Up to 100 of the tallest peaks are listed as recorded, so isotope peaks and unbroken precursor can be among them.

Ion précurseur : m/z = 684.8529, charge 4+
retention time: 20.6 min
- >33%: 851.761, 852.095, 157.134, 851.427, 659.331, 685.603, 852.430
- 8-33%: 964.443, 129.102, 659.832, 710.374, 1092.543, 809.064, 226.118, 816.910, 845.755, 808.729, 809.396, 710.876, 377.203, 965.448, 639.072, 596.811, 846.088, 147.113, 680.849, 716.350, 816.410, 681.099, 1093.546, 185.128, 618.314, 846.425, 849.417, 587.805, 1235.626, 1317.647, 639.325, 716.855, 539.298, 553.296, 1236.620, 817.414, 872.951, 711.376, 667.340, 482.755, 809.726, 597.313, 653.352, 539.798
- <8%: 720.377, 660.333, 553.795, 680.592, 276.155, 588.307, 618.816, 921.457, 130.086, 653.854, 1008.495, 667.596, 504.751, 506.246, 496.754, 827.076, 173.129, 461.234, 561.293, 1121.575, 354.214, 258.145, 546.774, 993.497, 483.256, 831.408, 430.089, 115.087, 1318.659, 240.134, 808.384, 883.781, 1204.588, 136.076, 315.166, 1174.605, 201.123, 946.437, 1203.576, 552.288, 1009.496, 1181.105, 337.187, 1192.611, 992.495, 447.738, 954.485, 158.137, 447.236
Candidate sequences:
1. RLRPIYDYLDNGNNKMAIQQADK (70%)
2. RLRPIYDYDLNGNNKMAIQQADK (15%)
The peaks leave doubt about the order of one residue pair.
Identified fragments for the leading candidate: 147.113: y1 | 461.234: y4 | 1317.647: y12 | 659.331: y12++ | 716.350: y13++ | 539.298: b8++ | 653.352: b10++ | 710.374: b11++ | 129.102: y1-H2O | 130.086: y1-NH3 | 315.166: y3-H2O | 680.592: prec-NH3++++ | 136.076: imm(Y) | 539.798: b8++ M+1 | 653.854: b10++ M+1 | 659.832: y12++ M+1 | 660.333: y12++ M+2 | 680.849: prec-NH3++++ M+1 | 681.099: prec-NH3++++ M+2 | 710.876: b11++ M+1 | 711.376: b11++ M+2 | 716.855: y13++ M+1 | 1318.659: y12 M+1

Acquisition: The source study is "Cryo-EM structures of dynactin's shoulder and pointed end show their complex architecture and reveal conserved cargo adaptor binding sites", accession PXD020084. This one is from Homo sapiens. Protease for the digest: trypsin. Measured on Orbitrap Fusion Lumos.